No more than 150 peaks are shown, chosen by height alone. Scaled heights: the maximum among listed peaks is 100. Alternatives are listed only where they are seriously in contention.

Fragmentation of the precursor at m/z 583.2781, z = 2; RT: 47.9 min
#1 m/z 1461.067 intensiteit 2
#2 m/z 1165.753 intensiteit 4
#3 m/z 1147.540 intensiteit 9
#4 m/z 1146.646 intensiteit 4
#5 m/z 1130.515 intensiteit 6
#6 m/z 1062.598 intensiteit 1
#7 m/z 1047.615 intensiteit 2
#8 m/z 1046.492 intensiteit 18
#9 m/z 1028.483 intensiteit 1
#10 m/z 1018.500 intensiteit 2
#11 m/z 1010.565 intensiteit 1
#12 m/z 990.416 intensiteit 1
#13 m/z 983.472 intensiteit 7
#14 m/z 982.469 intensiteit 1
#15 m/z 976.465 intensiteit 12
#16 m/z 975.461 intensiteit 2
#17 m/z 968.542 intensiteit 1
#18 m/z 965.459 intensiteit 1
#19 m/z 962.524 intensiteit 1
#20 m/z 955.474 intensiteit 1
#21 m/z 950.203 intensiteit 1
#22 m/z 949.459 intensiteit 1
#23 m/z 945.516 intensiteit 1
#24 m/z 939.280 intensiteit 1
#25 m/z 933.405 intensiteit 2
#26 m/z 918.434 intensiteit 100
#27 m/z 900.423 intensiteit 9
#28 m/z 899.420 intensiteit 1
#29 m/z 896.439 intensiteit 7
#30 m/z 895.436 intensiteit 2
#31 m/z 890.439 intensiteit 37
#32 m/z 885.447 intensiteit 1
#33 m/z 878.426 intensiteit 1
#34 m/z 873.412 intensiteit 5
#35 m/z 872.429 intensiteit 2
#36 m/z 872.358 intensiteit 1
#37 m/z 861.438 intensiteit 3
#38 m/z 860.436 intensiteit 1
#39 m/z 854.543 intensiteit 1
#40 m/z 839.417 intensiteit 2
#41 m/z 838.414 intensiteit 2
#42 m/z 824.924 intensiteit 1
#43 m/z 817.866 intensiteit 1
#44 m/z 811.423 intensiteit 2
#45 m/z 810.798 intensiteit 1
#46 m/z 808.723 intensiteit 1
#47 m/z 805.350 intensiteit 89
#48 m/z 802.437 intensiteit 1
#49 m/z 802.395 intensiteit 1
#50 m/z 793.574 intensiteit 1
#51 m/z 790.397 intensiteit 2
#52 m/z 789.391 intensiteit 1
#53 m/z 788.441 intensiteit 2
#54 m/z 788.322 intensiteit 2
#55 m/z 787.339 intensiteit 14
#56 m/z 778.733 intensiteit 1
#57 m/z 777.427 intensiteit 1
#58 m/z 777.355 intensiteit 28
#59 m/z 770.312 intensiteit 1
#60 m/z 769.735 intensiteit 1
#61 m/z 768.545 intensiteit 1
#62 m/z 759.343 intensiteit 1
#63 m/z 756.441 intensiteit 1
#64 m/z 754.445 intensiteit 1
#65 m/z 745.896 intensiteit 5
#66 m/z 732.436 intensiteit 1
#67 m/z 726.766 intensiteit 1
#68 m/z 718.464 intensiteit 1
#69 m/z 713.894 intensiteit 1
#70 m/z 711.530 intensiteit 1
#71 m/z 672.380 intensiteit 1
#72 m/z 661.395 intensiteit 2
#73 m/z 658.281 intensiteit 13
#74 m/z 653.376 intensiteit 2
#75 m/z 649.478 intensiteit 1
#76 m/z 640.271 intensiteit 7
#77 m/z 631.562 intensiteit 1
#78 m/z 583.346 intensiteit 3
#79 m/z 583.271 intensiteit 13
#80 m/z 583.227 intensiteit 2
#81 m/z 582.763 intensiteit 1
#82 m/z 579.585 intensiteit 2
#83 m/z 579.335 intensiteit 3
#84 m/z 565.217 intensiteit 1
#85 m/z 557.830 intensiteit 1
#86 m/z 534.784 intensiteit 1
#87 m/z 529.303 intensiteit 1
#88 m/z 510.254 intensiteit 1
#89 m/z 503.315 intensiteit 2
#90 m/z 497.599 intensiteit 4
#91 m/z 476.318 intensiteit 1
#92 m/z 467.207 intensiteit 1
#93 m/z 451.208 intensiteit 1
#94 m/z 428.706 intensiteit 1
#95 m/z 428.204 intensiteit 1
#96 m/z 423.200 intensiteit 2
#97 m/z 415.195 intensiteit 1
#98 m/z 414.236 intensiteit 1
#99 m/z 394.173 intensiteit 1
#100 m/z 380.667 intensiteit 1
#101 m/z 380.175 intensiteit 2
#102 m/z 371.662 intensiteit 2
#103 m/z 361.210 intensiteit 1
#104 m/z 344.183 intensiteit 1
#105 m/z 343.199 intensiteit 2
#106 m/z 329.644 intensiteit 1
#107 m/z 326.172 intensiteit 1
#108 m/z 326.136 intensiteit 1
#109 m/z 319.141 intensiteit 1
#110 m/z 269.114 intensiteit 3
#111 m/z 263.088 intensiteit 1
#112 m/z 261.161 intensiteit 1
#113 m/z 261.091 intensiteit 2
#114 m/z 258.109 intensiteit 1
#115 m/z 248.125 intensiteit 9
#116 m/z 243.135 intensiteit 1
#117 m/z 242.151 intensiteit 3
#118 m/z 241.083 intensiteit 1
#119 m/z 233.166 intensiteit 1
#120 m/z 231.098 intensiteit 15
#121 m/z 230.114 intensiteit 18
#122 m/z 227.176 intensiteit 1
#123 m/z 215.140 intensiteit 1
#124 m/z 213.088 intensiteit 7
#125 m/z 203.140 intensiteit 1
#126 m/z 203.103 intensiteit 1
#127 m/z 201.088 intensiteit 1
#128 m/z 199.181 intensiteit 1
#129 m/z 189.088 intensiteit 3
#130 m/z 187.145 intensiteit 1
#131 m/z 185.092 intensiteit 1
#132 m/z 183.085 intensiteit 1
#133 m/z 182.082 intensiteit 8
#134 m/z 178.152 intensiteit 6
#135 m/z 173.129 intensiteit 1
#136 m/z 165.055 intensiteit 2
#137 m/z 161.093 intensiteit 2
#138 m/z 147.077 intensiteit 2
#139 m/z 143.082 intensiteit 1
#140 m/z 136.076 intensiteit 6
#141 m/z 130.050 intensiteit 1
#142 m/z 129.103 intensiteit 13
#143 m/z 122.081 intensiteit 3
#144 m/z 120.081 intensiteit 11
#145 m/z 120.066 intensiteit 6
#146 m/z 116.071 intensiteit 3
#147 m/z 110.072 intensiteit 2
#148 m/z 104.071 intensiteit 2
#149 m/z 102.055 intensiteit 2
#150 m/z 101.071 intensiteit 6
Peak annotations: y1 +T 120.07, y2 +Q 248.13, y3 +L 361.21, b3 +EER 415.20, b5 +EN 658.28, b5(2+) 329.64, b6 +F 805.35, b7 +L 918.43, b8 +Q 1046.49, y2-18 230.11, y3-18 343.20, y3-17 344.18, y7-17 890.44, y8-18 1018.50, b2-18 241.08, b5-18 640.27, b6-18 787.34, b6-17 788.32, b6-18(2+) 394.17, b7-18 900.42, b7-17(2+) 451.21, b8-18 1028.48, a1 102.06, a2 231.10, a6 777.36, internal FL-28 233.17, internal LQ 242.15, internal FL 261.16, imm Q 101.07, imm F 120.08
Call: EERENFLQT
Reliability: high
Mass error: +0.5 ppm | Explained intensity: 60% | Bonds covered: 5 of 8 | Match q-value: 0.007 | Protein: Large ribosomal subunit protein uL1m (MRPL1, Q9BYD6) | Position in protein: 247-255 | Species: Homo sapiens | Precursor neutral mass: 1164.542 Da | Order not fixed by the main ion series: E1-R3, E4-N5

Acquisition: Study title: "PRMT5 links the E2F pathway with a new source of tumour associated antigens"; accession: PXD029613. Sample species: Homo sapiens. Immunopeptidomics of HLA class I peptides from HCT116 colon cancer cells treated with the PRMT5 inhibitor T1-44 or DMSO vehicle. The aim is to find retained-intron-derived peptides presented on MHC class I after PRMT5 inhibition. Conditions of this sample: strain: HCT116; material: colon cancer cells. The workflow contained no protease digestion step. Instrument = Orbitrap Fusion Lumos.